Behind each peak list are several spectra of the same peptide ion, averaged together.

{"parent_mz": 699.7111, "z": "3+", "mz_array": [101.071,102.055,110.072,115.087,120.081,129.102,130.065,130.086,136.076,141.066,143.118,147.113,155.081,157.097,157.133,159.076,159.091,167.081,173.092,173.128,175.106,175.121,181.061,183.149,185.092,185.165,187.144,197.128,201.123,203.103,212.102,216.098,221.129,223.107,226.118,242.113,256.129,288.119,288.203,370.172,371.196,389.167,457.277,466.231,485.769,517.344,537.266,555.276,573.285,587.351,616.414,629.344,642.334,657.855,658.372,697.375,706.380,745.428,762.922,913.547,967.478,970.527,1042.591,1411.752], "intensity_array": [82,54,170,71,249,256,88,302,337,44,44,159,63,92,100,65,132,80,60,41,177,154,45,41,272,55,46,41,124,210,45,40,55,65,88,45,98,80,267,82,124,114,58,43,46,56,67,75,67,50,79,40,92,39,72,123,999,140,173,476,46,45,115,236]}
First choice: TTADLALPGSQEPAEVTLRK [99%]
Theoretical neutral mass: 2096.1113 Da; Share of listed intensity explained: 62%; Taxon: Escherichia coli; Order not fixed by the main ion series: A3-D4, L5-A6, S10-Q11, P13-E15, T17-R19
What each peak is:
y13^2: 706.38
y8: 913.55
y1-NH3: 130.09
b2-H2O: 185.09
y1-H2O: 129.10
y13: 1411.75
b2: 203.10
a2: 175.11
y14^2: 762.92
y1: 147.11
internal VT: 201.12
internal ADLA: 371.20
y13-H2O^2: 697.38
y9: 1042.59
b4: 389.17
b3-H2O: 256.13
internal PGSQ: 370.17
imm. Q: 101.07
internal TAD: 288.12
y5: 616.41
b6-H2O: 555.28
b6: 573.29
internal PG: 155.08
internal TA: 173.09
y8^2: 457.28
y4: 517.34
imm. E: 102.06
internal PGS: 242.11
internal VT-CO: 173.13
y11^2: 629.34
internal SQ: 216.10
y12^2: 657.86

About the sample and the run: The sample material stems from Escherichia coli. Peptides were fragmented with HCD.